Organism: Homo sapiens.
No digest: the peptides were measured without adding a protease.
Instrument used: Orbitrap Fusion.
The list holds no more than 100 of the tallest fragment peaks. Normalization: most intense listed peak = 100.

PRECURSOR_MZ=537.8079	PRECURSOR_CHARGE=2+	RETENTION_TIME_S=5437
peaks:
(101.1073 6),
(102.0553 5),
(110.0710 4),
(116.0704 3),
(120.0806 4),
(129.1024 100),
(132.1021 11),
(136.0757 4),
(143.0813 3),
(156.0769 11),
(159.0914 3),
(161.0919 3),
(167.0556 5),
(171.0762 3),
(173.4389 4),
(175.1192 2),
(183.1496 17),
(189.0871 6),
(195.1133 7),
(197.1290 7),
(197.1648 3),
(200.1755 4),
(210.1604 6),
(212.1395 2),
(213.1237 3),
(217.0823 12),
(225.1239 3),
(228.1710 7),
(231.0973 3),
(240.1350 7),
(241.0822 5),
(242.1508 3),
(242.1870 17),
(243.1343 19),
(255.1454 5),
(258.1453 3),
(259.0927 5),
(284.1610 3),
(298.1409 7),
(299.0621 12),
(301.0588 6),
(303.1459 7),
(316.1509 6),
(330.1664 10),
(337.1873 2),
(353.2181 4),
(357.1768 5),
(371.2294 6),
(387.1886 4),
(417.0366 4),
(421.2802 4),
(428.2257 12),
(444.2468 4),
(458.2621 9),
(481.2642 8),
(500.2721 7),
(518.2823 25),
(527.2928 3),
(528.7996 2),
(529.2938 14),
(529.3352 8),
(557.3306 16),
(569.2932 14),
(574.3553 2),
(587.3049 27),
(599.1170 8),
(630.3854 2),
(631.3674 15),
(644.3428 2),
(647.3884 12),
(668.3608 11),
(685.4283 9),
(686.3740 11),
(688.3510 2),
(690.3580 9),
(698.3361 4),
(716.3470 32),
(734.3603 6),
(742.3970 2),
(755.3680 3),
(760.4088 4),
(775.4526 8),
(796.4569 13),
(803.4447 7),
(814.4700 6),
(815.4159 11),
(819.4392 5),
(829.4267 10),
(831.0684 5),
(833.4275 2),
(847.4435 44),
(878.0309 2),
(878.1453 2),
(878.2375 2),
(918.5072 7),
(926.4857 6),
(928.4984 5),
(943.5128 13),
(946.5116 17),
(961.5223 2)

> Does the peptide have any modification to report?
No, none to report.

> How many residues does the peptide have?
Length: 9 residues.

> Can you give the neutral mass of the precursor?
Using (m/z − 1.00728) × 2, the mass is 1073.601 Da.

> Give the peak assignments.
101.1073 a1; 102.0553 E immonium; 132.1021 y1; 200.1755 a2; 210.1604 b2-H2O; 228.1710 b2; 243.1343 y2-H2O; 298.1409 int. VSE-H2O; 316.1509 int. VSE; 330.1664 int. SEL; 353.2181 int. ELK-H2O; 371.2294 int. ELK; 387.1886 int. KEE; 444.2468 b4; 458.2621 int. SELK; 500.2721 y4-H2O; 518.2823 y4; 528.7996 precursor-H2O++; 529.2938 precursor-NH3++; 529.3352 a5; 557.3306 b5; 631.3674 y5; 685.4283 b6; 742.3970 y6-H2O; 760.4088 y6; 796.4569 b7-H2O; 814.4700 b7; 829.4267 y7-H2O; 847.4435 y7; 926.4857 b8-NH3; 928.4984 y8-H2O; 943.5128 b8; 946.5116 y8

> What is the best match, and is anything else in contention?
KVSELKEEL
Estimated confidence: very strong

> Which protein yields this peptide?
Heterogeneous nuclear ribonucleoprotein U (HNRNPU, Q00839), residues 12 to 20.